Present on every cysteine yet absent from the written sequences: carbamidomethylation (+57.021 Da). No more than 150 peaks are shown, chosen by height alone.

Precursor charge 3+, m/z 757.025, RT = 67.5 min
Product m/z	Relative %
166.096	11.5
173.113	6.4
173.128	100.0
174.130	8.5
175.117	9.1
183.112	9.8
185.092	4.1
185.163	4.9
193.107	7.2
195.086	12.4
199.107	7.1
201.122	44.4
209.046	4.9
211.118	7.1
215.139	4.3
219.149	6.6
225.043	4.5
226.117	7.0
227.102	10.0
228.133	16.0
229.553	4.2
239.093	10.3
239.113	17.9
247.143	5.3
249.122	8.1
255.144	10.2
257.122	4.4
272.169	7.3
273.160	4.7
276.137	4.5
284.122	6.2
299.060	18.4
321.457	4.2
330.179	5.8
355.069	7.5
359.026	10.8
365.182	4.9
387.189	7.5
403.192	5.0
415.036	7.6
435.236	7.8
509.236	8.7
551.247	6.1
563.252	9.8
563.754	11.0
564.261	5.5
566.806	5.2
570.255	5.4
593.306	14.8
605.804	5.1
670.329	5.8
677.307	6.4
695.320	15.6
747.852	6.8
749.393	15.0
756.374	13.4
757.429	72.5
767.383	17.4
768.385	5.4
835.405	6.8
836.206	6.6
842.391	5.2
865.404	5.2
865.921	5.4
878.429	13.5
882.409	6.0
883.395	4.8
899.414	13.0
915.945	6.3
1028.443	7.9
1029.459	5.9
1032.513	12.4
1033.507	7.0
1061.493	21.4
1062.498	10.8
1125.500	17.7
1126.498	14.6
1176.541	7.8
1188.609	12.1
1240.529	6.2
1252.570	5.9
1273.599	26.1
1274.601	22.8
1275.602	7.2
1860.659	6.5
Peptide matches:
  GAVFTFAADHGVAM[Oxidation]EGVSAYPR - 90%
Monoisotopic mass: 2268.0634 Da; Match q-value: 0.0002; Precursor neutral mass: 2268.053 Da; Order not fixed by the main ion series: G1-V3, F4-D9, G11-M14, G16-V17
Interpreted peaks:
175.117  y1
272.169  y2
435.236  y3
593.306  y5
749.393  y7
878.429  y8
1252.570  y12
695.320  y13^2
228.133  b3
509.236  b10^2
882.409  b18^2
255.144  y2-NH3
Apparently also in the isolation window: SIADPEGFWSGM[Oxidation]AK, charge 2, m/z 756.34; its peaks: b2 201.122, y3 365.182, y9 1028.443, y10 1125.500, y11 1240.529

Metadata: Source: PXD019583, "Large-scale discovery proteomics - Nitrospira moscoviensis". The sample derives from Nitrospira moscoviensis. Conditions of this sample: run type: fraction series; strain: M-1; genome: NZ_CP011801.1; material: cells; medium: NOB mineral salts medium with nitrite; setting: membrane bioreactor, steady state; extract: soluble protein fraction, high pH reversed-phase fractionated; fraction: high pH fraction 6. Proteins were digested with trypsin. For these measurements the instrument was Q Exactive.